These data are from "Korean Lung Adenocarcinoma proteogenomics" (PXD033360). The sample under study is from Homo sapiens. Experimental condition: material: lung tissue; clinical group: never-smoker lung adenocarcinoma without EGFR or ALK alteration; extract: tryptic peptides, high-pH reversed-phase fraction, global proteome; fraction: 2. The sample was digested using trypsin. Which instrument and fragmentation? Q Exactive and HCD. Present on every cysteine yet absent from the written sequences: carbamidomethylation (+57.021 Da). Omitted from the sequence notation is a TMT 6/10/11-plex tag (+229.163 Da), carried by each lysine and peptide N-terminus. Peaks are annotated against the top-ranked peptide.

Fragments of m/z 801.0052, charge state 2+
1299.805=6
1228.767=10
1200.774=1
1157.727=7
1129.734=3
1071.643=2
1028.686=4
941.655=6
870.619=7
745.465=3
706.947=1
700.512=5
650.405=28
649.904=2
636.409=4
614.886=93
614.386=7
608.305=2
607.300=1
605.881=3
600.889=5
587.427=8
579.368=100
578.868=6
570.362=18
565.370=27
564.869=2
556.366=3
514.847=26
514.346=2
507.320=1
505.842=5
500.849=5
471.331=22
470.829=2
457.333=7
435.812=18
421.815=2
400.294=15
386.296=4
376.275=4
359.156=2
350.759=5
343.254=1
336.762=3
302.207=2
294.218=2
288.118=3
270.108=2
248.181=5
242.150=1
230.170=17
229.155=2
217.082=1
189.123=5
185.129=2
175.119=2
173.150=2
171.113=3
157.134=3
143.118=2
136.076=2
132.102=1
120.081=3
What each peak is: {"132.10": "y1", "189.12": "y2", "302.21": "y3", "587.43": "b1", "700.51": "b2", "870.62": "b4", "941.66": "b5", "1028.69": "b6", "514.85": "b6²⁺", "1157.73": "b7", "579.37": "b7²⁺", "1228.77": "b8", "614.89": "b8²⁺", "1299.81": "b9", "650.41": "b9²⁺", "706.95": "b10²⁺", "171.11": "y2-H2O", "505.84": "b6-H2O²⁺", "570.36": "b7-H2O²⁺", "605.88": "b8-H2O²⁺", "1129.73": "a7", "1200.77": "a8", "157.13": "internal AL-CO", "185.13": "internal AL", "217.08": "internal SQ(+0.98)", "242.15": "internal VAA", "270.11": "internal ASQ(+0.98)-H2O", "288.12": "internal ASQ(+0.98)", "359.16": "internal AASQ(+0.98)", "230.17": "whole tag"}
Best match: KLVAASQ(+0.98)AALGL
Assignment confidence: very strong
Alternative assignments: none found
PTMs: deamidation on Q7
Error: -0.4 ppm
Source protein: Albumin (ALB, P02768)
Taxon: Homo sapiens
Observed mass: 1599.996 Da
Residues the ladder does not order: V3-A4